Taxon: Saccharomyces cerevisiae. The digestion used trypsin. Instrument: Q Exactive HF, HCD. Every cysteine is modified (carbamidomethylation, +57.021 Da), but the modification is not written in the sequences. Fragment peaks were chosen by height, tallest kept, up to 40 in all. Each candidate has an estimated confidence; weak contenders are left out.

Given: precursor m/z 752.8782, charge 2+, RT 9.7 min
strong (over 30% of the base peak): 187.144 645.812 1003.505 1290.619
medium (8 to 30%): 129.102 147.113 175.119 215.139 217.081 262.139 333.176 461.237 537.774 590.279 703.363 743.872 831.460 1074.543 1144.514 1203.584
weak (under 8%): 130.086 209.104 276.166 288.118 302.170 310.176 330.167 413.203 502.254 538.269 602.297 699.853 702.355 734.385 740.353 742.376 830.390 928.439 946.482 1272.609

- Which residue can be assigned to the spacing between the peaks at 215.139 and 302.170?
  Taking the difference yields 87.031, in agreement with serine (S), residue mass 87.032.

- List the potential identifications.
  TISEAGDKLEQADK
Certainty: very high, 99%
Not ruled out: none close

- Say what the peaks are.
  y1-H2O at 129.102; y1-NH3 at 130.086; y1 at 147.113; a2 at 187.144; b2 at 215.139; int SE at 217.081; y2 at 262.139; int SEA at 288.118; b3 at 302.170; int ISE at 330.167; y3 at 333.176; b4-H2O at 413.203; y4 at 461.237; b5 at 502.254; y10^2 at 537.774; y5 at 590.279; y11^2 at 602.297; y12^2 at 645.812; y13^2 at 702.355; y6 at 703.363; precursor-H2O^2 at 743.872; y7 at 831.460; y8 at 946.482; y9 at 1003.505; y10 at 1074.543; y11 at 1203.584; y12-H2O at 1272.609; y12 at 1290.619

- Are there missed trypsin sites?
  Missed cleavage count: 1; located after K8.